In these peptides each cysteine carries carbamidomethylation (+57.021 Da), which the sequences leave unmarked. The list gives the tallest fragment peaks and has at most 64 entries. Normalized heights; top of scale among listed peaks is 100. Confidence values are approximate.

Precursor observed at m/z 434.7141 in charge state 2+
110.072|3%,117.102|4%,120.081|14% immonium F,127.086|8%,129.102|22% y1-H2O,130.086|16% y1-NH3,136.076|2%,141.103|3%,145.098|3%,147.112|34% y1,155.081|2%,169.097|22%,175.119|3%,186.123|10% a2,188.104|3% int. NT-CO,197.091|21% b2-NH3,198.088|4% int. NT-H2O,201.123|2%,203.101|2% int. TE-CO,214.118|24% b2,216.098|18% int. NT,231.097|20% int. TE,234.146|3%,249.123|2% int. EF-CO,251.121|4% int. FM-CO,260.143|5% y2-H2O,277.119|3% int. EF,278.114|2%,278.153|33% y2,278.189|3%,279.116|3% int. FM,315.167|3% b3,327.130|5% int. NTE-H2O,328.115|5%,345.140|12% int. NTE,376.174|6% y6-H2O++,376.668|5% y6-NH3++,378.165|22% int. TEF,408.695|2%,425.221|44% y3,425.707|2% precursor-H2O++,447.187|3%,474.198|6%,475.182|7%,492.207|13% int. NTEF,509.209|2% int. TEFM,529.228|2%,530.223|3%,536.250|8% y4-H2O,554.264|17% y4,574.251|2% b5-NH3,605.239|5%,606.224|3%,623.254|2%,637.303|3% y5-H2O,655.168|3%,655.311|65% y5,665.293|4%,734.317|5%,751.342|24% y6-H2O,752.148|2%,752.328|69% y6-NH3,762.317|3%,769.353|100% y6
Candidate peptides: {"VNTEFMK": "near certain"}
Elemental formula: C38H61N9O12S
Backbone bonds with an ion: 6 of 6
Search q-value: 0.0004
Precursor neutral mass: 867.414 Da
Order taken from the database: none

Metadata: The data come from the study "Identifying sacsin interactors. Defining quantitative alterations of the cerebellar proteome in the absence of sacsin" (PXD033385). Species in the dataset: Homo sapiens and Mus musculus. The digesting enzyme was trypsin. The data were collected using HCD fragmentation.